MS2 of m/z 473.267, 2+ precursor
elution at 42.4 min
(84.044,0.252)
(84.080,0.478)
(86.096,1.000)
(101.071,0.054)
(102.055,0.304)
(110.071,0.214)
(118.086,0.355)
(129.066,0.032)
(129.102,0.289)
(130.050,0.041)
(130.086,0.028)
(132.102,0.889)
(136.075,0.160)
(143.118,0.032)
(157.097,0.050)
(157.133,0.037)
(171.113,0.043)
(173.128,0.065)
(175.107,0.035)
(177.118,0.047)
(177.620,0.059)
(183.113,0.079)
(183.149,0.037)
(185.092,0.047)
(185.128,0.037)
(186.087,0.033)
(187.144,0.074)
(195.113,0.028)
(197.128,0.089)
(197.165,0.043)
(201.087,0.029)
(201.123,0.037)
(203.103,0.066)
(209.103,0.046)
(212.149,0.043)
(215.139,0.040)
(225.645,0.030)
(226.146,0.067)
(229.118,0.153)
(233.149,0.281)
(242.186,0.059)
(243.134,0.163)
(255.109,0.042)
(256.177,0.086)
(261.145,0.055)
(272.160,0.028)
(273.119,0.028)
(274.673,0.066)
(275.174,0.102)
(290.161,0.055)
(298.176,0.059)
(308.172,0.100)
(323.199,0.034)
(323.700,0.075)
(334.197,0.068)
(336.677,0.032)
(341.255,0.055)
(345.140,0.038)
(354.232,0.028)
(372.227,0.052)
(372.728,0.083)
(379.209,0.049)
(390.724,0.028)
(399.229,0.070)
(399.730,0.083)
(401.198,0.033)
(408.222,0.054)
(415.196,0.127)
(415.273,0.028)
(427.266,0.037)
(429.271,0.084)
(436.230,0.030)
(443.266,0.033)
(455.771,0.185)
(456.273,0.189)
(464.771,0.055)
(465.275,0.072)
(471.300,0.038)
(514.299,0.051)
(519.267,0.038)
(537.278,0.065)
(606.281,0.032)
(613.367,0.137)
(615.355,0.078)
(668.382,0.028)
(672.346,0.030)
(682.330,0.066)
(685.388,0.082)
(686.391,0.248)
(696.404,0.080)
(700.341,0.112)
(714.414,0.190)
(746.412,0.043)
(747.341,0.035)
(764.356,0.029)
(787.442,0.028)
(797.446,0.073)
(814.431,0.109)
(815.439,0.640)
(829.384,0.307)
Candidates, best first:
* KIVQTDEI - 45%
* KLVESGAEL - 15%
* another sequence or form - 40%
Neutral mass: 944.519 Da
Annotation, taking the likeliest candidate: 132.10 y1, 261.15 y2, 242.19 b2, 341.26 b3, 685.39 b6, 814.43 b7, 243.13 y2-H2O, 345.14 int. QTD, 84.04 imm. E-H2O, 84.08 imm. K-NH3, 86.10 imm. L/I, 101.07 imm. Q, 102.06 imm. E

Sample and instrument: Sample organism: Homo sapiens. Recorded for this sample: run type: fraction series; strain: SK-N-MC expressing HLA-A*02:01; material: cells; health: Ewing sarcoma; treatment: interferon gamma; dose: 100 IU/mL; time: 24 h; extract: HLA class I peptides (bb7.2 immunoprecipitation); fraction: 5. The analysis was done without digesting the sample with a protease. Mass spectrometer: Orbitrap Fusion. Fragmentation method: HCD.